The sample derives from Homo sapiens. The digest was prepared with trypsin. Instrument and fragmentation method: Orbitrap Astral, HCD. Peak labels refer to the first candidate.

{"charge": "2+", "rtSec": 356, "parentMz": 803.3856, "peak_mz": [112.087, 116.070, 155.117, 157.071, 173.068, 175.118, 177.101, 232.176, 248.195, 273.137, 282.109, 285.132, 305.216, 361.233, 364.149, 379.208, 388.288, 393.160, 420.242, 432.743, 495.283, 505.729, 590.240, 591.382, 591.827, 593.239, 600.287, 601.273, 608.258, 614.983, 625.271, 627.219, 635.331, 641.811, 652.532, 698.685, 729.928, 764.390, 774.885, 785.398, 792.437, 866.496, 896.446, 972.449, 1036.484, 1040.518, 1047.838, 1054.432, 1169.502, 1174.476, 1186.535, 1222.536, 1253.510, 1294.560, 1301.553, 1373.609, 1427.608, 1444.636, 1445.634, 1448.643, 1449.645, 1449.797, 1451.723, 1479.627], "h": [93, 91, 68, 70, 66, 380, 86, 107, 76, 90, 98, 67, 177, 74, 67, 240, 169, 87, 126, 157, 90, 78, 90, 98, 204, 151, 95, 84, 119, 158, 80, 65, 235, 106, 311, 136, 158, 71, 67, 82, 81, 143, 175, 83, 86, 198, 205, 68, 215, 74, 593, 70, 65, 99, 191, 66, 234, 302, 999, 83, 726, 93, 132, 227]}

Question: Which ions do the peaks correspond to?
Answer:
y1 +R 175.118
y3 +GF 379.208
y10 1186.535
b1 +[TMTpro]-D 420.242
b3 +SQ 635.331
b5 +FN 896.446
y10-NH3 1169.502
b4-H2O 764.390
internal-FNM 393.160
immonium R-NH3 112.087
intact tag 305.216

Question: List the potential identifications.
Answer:
1. [TMTpro]-DSQFNMAEGFR 0.99

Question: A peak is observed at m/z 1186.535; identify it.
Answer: That peak, m/z 1186.535, is y10: the last 10 residues (SQFNMAEGFR), charge 1+.

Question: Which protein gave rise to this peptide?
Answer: 2'-5'-oligoadenylate synthase 3 (OAS3, Q9Y6K5), residues 986 to 996.